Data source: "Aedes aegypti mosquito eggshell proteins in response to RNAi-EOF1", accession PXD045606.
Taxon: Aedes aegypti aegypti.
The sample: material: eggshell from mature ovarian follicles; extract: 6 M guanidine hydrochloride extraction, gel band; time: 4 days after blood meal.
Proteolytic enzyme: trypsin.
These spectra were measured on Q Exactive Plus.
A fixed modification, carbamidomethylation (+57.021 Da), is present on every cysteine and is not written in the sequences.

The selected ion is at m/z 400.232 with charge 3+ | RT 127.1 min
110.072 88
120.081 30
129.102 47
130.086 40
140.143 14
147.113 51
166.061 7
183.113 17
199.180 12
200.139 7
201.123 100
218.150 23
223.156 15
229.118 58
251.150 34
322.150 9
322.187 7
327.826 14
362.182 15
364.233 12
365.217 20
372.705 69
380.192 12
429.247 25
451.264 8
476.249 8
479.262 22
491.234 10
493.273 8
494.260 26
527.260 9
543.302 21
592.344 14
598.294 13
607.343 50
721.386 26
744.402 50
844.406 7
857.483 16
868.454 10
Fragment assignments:
- 147.113: y1 +K
- 218.150: y2 +A
- 365.217: y3 +F
- 183.113: y3²⁺
- 494.260: y4 +E
- 607.343: y5 +L
- 744.402: y6 +H
- 372.705: y6²⁺
- 857.483: y7 +L
- 429.247: y7²⁺
- 543.302: y9²⁺ +DL
- 229.118: b2 +ID
- 592.344: b5 +LLH
- 129.102: y1-H2O
- 130.086: y1-NH3
- 200.139: y2-H2O
- 476.249: y4-H2O
- 201.123: a2
- 223.156: int(LH-CO)
- 251.150: int(LH)
- 362.182: int(HLE-H2O)
- 364.233: int(LLH)
- 380.192: int(HLE)
- 479.262: int(DLLH)
- 493.273: int(LHLE)
- 527.260: int(HLEF)
- 110.072: H immonium
- 120.081: F immonium
Sequences that fit:
1. IDLLHLEFAK | very strong
Modifications: none; Chemical formula: C57H91N13O15; Bonds covered: 9 of 9; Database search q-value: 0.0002; Precursor neutral mass: 1197.674 Da; Residues whose order the peaks leave open: none